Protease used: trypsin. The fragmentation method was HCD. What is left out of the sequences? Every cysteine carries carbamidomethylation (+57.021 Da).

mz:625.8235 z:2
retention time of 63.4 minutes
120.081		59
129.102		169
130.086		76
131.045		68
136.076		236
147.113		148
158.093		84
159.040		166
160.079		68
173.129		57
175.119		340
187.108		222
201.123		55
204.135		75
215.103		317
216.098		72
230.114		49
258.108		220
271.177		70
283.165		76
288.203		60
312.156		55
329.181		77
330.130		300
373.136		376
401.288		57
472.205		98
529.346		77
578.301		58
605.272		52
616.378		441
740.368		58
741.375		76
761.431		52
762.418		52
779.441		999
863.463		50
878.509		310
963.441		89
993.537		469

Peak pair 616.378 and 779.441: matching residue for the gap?
Taking the difference yields 163.063, in agreement with tyrosine (Y), residue mass 163.063.

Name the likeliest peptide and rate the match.
[+43.0058]-DVDVYSQILR, probability 0.99

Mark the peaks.
131.05 [a1]; 136.08 [imm Y]; 158.09 [y1-NH3]; 159.04 [b1]; 175.12 [y1]; 187.11 [int(VD-CO)]; 215.10 [int(VD)]; 216.10 [int(SQ)]; 230.11 [a2]; 258.11 [b2]; 271.18 [y2-NH3]; 288.20 [y2]; 329.18 [int(SQI)]; 373.14 [b3]; 401.29 [y3]; 472.21 [b4]; 529.35 [y4]; 616.38 [y5]; 761.43 [y6-H2O]; 762.42 [y6-NH3]; 779.44 [y6]; 878.51 [y7]; 963.44 [b8]; 993.54 [y8]